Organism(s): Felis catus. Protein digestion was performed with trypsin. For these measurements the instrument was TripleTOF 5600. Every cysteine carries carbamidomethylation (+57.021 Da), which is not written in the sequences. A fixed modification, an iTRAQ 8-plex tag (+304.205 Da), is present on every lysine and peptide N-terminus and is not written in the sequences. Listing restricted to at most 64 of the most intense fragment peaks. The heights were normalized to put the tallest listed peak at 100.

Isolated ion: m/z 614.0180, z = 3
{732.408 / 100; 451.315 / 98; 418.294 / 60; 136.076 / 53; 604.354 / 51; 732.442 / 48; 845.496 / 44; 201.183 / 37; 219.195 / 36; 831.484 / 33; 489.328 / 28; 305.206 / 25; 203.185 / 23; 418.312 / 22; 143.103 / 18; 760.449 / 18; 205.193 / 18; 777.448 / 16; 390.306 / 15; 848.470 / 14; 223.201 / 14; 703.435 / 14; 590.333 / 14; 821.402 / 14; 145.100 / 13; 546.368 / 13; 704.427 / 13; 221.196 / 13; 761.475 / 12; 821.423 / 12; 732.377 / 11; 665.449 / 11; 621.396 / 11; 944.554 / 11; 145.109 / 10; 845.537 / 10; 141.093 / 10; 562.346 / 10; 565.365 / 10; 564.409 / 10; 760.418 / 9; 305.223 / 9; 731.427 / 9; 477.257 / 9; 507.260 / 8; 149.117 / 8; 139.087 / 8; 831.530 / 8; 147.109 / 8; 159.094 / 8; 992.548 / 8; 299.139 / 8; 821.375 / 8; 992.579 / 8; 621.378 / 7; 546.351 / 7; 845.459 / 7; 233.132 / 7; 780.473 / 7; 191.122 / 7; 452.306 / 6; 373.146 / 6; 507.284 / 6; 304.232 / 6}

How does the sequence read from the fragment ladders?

The precursor sits at m/z 614.0180 with charge 3+, so the neutral mass is 1839.032 Da.

The y ladder begins at 19.018 (water plus a proton) and is read from the C-terminus:
y1 451.315: +432.297 = K(+304.21)
y3 777.448: +326.133 = a mass that would fit Y + Y
y4 848.470: +71.022 = A
Taking the last y ion from MH+ leaves 991.57 = an unread stretch

b series read N-terminus first; origin at a proton (1.007):
b1 418.294: +417.287 = L/I with the terminal +304.21
b2 489.328: +71.034 = A
b3 604.354: +115.026 = D
b4 732.408: +128.054 = Q
b5 845.496: +113.088 = L/I
b6 992.579: +147.083 = F

Sequence with mass gaps: LADQLFA[gap 326.133]K. Each L may be isoleucine.

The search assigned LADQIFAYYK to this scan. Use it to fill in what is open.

YY accounts for the 326.133 gap (calc. 326.127).
The whole peptide comes to 1839.039 Da, against 1839.032 measured.

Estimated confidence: 99%
Assigned peaks: 451.315 y1, 777.448 y3, 848.470 y4, 418.294 b1, 489.328 b2, 604.354 b3, 732.408 b4, 845.496 b5, 992.579 b6, 760.418 y3-NH3, 390.306 a1, 136.076 Y immonium